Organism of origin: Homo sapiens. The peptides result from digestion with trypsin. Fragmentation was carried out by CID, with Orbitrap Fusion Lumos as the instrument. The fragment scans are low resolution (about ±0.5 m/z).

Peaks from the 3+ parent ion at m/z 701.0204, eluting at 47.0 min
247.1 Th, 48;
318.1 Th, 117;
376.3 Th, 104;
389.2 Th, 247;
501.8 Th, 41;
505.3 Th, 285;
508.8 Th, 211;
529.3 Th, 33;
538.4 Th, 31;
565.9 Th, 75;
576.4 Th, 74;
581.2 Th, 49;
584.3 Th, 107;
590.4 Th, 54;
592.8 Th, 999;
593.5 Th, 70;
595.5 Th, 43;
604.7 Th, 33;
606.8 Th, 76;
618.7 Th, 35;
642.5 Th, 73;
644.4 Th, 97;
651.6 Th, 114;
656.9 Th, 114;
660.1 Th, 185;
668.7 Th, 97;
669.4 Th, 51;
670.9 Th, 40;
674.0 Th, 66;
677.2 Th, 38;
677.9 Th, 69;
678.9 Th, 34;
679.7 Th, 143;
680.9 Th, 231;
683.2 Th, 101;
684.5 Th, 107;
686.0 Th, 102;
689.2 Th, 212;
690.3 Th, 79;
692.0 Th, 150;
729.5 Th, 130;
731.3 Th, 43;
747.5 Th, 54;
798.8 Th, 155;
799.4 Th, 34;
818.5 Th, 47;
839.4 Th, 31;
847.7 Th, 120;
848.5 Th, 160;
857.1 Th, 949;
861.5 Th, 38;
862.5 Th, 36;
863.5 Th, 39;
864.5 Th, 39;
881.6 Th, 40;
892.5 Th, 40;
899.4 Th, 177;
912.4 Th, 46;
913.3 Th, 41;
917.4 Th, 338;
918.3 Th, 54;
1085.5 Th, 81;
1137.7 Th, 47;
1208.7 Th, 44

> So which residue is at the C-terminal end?
K (lysine).

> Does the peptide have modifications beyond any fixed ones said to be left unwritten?
Yes, record a TMT 6/10/11-plex tag on K20.

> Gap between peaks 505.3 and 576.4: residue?
Gap of 71.1 observed, consistent with residue mass 71.0 for alanine (A).

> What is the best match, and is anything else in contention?
DMAAPGTSSVPAPTAGNAEK[TMT6plex], confident, 99%

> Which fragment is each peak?
592.8 y10²⁺
857.1 y16²⁺
917.4 b10
505.3 y2
389.2 b4
508.8 y8²⁺
899.4 b10-H2O
798.8 b18²⁺
729.5 y13²⁺ or y5-H2O
318.1 b3
376.3 y1
686.0 y12²⁺
644.4 b7
1085.5 b12
576.4 y3
747.5 y5
918.3 b10 isotope
247.1 b2
818.5 y6
731.3 b8
892.5 y17²⁺
863.5 b19²⁺

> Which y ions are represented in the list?
y1, y2, y3, y5, y6, y8, y10, y12, y16 and y17.

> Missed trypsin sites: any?
No missed sites.

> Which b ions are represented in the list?
b2, b3, b4, b7, b8, b10, b12, b18 and b19.